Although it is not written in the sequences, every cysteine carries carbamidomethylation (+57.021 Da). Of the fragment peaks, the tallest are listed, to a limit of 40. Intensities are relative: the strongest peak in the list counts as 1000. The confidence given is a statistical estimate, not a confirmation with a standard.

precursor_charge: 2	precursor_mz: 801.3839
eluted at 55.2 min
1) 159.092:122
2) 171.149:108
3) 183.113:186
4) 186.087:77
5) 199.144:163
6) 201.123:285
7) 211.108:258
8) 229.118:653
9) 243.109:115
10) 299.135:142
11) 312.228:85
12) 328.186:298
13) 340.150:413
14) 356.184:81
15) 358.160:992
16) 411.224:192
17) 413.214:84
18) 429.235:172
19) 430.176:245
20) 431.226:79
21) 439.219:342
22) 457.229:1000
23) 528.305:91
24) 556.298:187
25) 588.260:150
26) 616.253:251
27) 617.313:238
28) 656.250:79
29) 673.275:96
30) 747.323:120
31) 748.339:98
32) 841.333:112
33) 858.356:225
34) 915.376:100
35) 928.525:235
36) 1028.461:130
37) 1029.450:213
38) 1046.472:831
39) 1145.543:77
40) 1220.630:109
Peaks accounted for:
y5: 431.226
y7 +MW: 748.339
y10 +PSN: 1046.472
y11 +V: 1145.543
b2 +EV: 229.118
b3 +E: 358.160
b4 +V: 457.229
b5 +V: 556.298
y10-H2O: 1028.461
y10-NH3: 1029.450
b2-H2O: 211.108
b3-H2O: 340.150
b4-H2O: 439.219
a2: 201.123
a4: 429.235
a5: 528.305
internal-VV-CO: 171.149
internal-GQ: 186.087
internal-VV: 199.144
internal-GGQ: 243.109
internal-PSN: 299.135
internal-VEV: 328.186
internal-PSNM: 430.176
internal-PSNMW: 616.253
internal-PSNMWG: 673.275
immonium W: 159.092
Rank 1: EVEVVPSNMWGGQGL
Match confidence: 0.99
Mods: none; Molecular formula: C70H108N18O23S; Calculated monoisotopic mass: 1600.7555 Da; Error: -1.4 ppm; Share of listed intensity explained: 79%; Source protein: Golgi reassembly-stacking protein 1 (GORASP1, Q9BQQ3); Species: Homo sapiens

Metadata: Material from Homo sapiens was analysed. Spectra were acquired by HCD fragmentation.